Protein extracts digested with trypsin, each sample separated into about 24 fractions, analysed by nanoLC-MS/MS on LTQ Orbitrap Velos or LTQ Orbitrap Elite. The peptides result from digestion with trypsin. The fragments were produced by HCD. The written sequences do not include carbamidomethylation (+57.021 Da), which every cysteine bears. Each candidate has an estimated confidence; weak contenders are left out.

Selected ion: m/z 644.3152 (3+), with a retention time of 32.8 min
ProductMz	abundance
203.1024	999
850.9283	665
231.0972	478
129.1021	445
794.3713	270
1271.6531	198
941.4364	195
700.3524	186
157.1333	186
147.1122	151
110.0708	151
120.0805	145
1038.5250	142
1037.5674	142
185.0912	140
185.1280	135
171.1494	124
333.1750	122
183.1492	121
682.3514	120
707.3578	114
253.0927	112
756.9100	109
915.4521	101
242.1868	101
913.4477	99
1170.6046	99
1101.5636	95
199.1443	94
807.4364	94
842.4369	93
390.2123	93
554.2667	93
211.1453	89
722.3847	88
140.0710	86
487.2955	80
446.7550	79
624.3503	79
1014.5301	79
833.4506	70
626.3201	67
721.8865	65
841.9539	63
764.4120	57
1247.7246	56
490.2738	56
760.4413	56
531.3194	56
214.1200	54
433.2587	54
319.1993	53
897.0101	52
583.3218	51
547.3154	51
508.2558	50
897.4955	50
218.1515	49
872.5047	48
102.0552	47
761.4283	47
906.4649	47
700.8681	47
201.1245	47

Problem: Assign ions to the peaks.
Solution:
y1 +K 147.1122
y3 +GE 333.1750
y5 +TL 547.3154
y7 +SC 794.3713
y8 +F 941.4364
y12²⁺ 700.3524
y15²⁺ +STL 850.9283
y16²⁺ +E 915.4521
b2 +TE 231.0972
y1-H2O 129.1021
a2 203.1024
internal-LK 242.1868
immonium E 102.0552
immonium F 120.0805

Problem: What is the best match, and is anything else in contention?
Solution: TESTLKTTQFSCTLGEK
How sure: high, 99%